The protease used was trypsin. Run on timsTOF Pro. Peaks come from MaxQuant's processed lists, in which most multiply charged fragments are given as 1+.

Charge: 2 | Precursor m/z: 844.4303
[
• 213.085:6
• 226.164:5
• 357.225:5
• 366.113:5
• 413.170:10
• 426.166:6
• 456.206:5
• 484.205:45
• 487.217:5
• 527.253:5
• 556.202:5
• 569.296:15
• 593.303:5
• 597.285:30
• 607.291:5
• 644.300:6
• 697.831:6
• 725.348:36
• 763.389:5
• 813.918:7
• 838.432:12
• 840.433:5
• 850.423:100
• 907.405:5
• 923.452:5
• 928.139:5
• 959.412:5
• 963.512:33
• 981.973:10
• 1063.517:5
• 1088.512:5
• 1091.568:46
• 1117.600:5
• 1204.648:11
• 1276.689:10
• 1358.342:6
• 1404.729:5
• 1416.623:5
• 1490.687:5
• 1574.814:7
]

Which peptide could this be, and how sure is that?
DPAEALQLPMGYVQR
Certainty: very strong

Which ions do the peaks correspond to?
y7 = 850.423, y9 = 1091.568, b5 = 484.205, b7 = 725.348, y8 = 963.512, b6 = 597.285, a6 = 569.296, b8 = 838.432, y10 = 1204.648, b4 = 413.170, b2 = 213.085, a5 = 456.206, y12 = 1404.729

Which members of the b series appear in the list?
b2, b4, b5, b6, b7 and b8.

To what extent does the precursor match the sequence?
The calculated m/z equals 844.4272; accordingly, the error equals +3.6 ppm.

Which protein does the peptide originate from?
Phenylalanine--tRNA ligase alpha subunit (Farsa, Q8C0C7), residues 281 to 295.